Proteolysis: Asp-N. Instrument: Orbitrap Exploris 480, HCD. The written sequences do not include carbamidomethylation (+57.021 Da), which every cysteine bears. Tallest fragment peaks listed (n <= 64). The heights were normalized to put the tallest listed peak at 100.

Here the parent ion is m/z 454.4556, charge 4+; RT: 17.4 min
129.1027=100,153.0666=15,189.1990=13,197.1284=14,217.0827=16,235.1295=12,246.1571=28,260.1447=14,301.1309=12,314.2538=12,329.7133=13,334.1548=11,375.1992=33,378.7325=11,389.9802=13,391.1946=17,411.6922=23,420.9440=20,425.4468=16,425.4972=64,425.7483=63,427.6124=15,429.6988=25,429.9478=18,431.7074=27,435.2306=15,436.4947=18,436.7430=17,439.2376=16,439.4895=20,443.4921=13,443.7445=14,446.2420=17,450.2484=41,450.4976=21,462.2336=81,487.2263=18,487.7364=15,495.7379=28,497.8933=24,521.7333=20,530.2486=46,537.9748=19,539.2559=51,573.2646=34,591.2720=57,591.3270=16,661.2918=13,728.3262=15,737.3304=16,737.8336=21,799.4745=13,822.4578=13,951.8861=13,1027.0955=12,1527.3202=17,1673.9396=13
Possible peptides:
1) KMSETERQSM[Oxidation]ESERA - confident, 99%
PTMs: oxidation on M10
Calculated monoisotopic mass: 1813.7935 Da
Intensity explained: 32%
Backbone bonds with an ion: 8 of 14
Observed mass: 1813.793 Da
Cleavage: one end was not made by the enzyme
Order not fixed by the main ion series: K1-M2, S3-R7, R14-A15
Ions assigned:
246.1571	y2
260.1447	b2
375.1992	y3
431.7074	b7²⁺
462.2336	y4
487.2263	b8-NH3²⁺
495.7379	b8²⁺
530.2486	b9-H2O²⁺
539.2559	b9²⁺
573.2646	y5-H2O
591.2720	y5
661.2918	y11-H2O²⁺